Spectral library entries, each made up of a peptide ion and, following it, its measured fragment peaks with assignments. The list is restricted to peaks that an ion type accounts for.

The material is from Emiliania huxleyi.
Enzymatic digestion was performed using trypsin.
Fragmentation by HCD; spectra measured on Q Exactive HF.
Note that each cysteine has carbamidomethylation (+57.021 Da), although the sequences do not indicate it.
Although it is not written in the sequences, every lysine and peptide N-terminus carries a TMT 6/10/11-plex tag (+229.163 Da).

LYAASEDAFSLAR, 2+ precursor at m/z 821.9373
102.055 (I=23) immonium E
112.087 (I=32) immonium R-NH3
120.081 (I=142) immonium F
136.076 (I=68) immonium Y
158.093 (I=68) y1-NH3+
175.119 (I=208) y1+
229.130 (I=42) y2-NH3+
230.170 (I=999) tag ion
246.156 (I=23) y2+
306.145 (I=26) internal-YAA
315.260 (I=185) a1+
332.109 (I=32) internal-SED
343.254 (I=252) b1+
403.147 (I=15) internal-ASED
478.323 (I=41) a2+
506.318 (I=131) b2+
549.361 (I=28) a3+
577.355 (I=99) b3+
648.392 (I=87) b4+
664.378 (I=153) y6+
735.424 (I=34) b5+
979.493 (I=67) b7+
995.478 (I=18) y9+
1050.533 (I=24) b8+
1137.553 (I=20) y11+
1300.618 (I=14) y12+
Confidence: 0.99

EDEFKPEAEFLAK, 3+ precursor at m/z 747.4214
102.055 (I=17) immonium E
120.081 (I=92) immonium F
230.170 (I=999) tag ion
298.140 (I=33) internal-PEA
331.218 (I=78) a1+
359.213 (I=94) b1+
376.276 (I=289) y1+
427.182 (I=23) internal-PEAE
447.313 (I=270) y2+
474.240 (I=290) b2+
554.309 (I=107) b5++
560.398 (I=99) y3+
575.287 (I=28) a3+
603.282 (I=125) b3+
634.376 (I=32) internal-EFK
667.357 (I=91) b7++
702.875 (I=32) b8++
707.465 (I=78) y4+
722.355 (I=29) a4+
750.351 (I=37) b4+
836.506 (I=16) y5+
840.930 (I=27) b10++
884.008 (I=15) y11++
897.470 (I=20) b11++
907.543 (I=32) y6+
1107.606 (I=17) b5+
1133.641 (I=92) y8+
Confidence: 0.99

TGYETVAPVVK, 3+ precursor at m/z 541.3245
102.056 (I=30) immonium E
136.076 (I=164) immonium Y
230.170 (I=999) tag ion
303.223 (I=24) a1+
331.218 (I=117) b1+
336.236 (I=34) y4++
376.276 (I=507) y1+
388.239 (I=77) b2+
475.345 (I=339) y2+
523.309 (I=30) a3+
551.303 (I=105) b3+
574.413 (I=82) y3+
652.351 (I=24) a4+
671.466 (I=111) y4+
680.345 (I=110) b4+
763.383 (I=92) b5-H2O+
781.393 (I=74) b5+
925.597 (I=20) y7-NH3+
Confidence: 0.99

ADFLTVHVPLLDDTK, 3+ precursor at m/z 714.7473
110.072 (I=999) immonium H
120.081 (I=115) immonium F
183.150 (I=230) internal-PL-CO
197.129 (I=25) internal-VP
209.140 (I=77) internal-VH-CO
211.145 (I=112) internal-PL
230.171 (I=472) tag ion
237.135 (I=44) internal-VH
273.213 (I=63) a1+
301.207 (I=42) b1+
376.276 (I=305) y1+
416.235 (I=235) b2+
439.256 (I=23) internal-PLLD
477.324 (I=352) y2+
507.285 (I=67) b7++
535.308 (I=12) a3+
563.303 (I=186) b3+
592.351 (I=146) y3+
605.350 (I=42) b9++
648.393 (I=40) a4+
676.387 (I=174) b4+
707.378 (I=91) y4+
718.434 (I=12) b11++
749.441 (I=11) a5+
759.424 (I=325) b5-H2O+
777.435 (I=250) b5+
820.463 (I=73) y5+
848.510 (I=43) a6+
858.493 (I=182) b6-H2O+
876.504 (I=222) b6+
933.545 (I=30) y6+
1013.559 (I=11) b7+
1030.599 (I=179) y7+
Confidence: 0.99

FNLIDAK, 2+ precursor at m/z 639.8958
120.081 (I=108) immonium F
230.170 (I=999) tag ion
349.244 (I=127) a1+
376.276 (I=281) y1+
377.239 (I=171) b1+
429.303 (I=17) y2-H2O+
430.286 (I=14) y2-NH3+
447.313 (I=448) y2+
463.287 (I=66) a2+
491.282 (I=247) b2+
562.340 (I=120) y3+
576.371 (I=105) a3+
604.366 (I=161) b3+
675.425 (I=32) y4+
689.455 (I=20) a4+
717.449 (I=39) b4+
788.508 (I=21) y5+
832.477 (I=130) b5+
902.551 (I=16) y6+
903.512 (I=17) b6+
Confidence: 0.99